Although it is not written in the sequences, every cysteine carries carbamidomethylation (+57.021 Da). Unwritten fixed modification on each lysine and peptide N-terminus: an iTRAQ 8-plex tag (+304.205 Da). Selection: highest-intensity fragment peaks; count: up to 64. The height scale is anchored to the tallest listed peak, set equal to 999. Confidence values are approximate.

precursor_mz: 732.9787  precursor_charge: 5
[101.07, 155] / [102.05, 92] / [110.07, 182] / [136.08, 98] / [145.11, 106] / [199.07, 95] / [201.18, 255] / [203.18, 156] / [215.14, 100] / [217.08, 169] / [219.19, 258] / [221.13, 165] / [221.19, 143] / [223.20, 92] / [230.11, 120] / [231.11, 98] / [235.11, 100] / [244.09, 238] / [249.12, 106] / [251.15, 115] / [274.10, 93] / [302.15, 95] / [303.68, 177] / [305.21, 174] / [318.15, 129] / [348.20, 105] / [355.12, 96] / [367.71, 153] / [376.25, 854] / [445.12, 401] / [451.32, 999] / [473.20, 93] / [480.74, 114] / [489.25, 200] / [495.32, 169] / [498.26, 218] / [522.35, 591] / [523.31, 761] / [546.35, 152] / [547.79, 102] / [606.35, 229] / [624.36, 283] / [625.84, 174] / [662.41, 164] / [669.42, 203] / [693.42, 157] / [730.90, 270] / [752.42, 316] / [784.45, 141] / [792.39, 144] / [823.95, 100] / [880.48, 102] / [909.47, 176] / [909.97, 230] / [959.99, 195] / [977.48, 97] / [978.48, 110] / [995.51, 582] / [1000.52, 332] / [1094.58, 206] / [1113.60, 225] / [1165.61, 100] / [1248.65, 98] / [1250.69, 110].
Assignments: y1 = 451.32, b1 = 376.25, b2 = 523.31, y2 = 522.35, b6 = 995.51, y6 = 1000.52, b4 = 752.42, b3 = 624.36, y10(2+) = 730.90, internal-QD = 244.09, y14(2+) iso1 = 909.97, b3-H2O = 606.35, y7 = 1113.60, b7 = 1094.58, y3 = 669.42, y15(2+) = 959.99, imm H = 110.07, y14(2+) = 909.47, intact tag = 305.21, y8(2+) = 625.84, internal-SE = 217.08, a2 = 495.32, internal-FT-CO = 221.13, imm Q = 101.07, y4 = 784.45, internal-TQ = 230.11, internal-LH = 251.15, b6-NH3 = 978.48, internal-FT = 249.12, internal-PLH = 348.20, b5 = 880.48, internal-FS = 235.11, internal-LT = 215.14, b8 = 1165.61, internal-FT-H2O = 231.11, b6-H2O = 977.48, internal-SE-H2O = 199.07, internal-TQQD = 473.20, internal-TGD = 274.10, imm E = 102.05
Leading candidate: AFTQQDVATFSELTGDANPLHLSEDFAK
Match confidence: 99%
Modifications: only the fixed ones | Formula: C149[13C]14H250N40[15N]2O53 | Calculated monoisotopic mass: 3659.8569 Da | Precursor mass error: +0.1 ppm | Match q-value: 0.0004 | Source protein: Ribonuclease P/MRP subunit p14 (Rpp14, A0A8I6A0M8) | Residues: 40-67 | Precursor neutral mass: 3659.857 Da | Order taken from the database: T9-L13, G15-N18, P19-L20, S23-E24

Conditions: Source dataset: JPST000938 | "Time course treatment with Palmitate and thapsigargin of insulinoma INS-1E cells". Taxon: Rattus rattus. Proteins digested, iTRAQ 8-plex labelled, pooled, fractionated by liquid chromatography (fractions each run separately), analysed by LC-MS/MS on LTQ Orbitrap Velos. Sample details: material: INS-1E insulinoma cells; strain: INS-1E. Proteolytic enzyme: trypsin. Fragmentation: HCD; instrument: LTQ Orbitrap Velos.